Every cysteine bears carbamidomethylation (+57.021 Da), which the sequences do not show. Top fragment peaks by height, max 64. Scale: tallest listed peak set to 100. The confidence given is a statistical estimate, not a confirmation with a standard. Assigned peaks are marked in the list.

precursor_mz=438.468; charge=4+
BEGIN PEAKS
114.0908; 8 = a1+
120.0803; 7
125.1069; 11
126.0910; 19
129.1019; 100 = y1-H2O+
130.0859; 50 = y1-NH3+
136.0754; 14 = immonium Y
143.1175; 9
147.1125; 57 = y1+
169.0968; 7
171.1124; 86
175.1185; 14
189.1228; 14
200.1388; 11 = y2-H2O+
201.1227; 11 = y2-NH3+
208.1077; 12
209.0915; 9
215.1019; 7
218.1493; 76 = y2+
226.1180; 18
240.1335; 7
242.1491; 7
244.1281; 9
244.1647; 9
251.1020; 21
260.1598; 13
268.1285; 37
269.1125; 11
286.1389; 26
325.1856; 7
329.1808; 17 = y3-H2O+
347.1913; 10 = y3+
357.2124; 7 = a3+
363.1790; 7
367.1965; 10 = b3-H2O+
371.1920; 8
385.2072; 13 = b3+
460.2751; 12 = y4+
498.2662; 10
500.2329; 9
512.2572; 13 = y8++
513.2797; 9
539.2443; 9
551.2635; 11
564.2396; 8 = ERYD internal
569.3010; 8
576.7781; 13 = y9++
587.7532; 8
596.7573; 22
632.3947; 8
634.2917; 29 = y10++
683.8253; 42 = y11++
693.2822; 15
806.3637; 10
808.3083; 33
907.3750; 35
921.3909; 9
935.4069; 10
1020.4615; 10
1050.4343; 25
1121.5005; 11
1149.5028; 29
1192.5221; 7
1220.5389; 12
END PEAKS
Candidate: (+42.01)-VDKVDEERYDIEAK [secure]
PTMs: acetylation on the N-terminus; Elemental formula: C75H119N19O29; Protein match: Troponin I, cardiac muscle (TNNI3, P19429); Residues: 104-117; Protein's organism: Homo sapiens; Neutral mass: 1749.843 Da; Order not fixed by the main ion series: V1-K3, E7-D10

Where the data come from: Source organism: Homo sapiens. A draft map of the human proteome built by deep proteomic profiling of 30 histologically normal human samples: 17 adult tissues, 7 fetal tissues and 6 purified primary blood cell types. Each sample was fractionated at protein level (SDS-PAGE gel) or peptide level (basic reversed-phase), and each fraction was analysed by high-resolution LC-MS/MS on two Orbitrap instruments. Recorded for this sample: clinical group: histologically normal; time: adult; material: heart; extract: SDS-PAGE gel protein fractionation; method: gel fractionation, LTQ Orbitrap Elite; fraction: 17. The protease here was trypsin. Frag. method: HCD.